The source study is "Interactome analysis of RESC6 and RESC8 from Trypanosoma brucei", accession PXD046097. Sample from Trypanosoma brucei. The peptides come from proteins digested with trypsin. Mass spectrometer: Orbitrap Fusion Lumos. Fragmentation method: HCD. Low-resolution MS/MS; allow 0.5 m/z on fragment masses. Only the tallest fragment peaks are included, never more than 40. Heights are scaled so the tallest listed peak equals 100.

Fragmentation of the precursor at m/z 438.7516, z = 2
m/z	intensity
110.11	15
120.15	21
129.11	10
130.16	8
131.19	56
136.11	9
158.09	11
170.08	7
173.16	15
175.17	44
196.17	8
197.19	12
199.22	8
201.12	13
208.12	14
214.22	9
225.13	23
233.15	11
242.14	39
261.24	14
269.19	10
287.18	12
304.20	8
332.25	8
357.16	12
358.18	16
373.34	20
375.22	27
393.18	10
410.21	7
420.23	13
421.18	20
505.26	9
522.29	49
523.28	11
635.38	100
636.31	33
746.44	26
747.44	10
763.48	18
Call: LQLFAER (0.99)
Formula: C40H65N11O11
Monoisotopic mass: 875.4865 Da
Intensity explained: 61%
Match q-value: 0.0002
Observed mass: 875.489 Da
Residues whose order the peaks leave open: none
Fragment annotation: 635.38 is y5, 522.29 is y4, 175.17 is y1, 242.14 is b2, 636.31 is y5 M+1, 375.22 is y3, 746.44 is y6-NH3, 225.13 is b2-NH3, 120.15 is F immonium, 763.48 is y6, 358.18 is y3-NH3, 287.18 is y2-NH3, 523.28 is y4 M+1, 158.09 is y1-NH3, 747.44 is y6-NH3 M+1, 214.22 is a2, 505.26 is y4-NH3, 304.20 is y2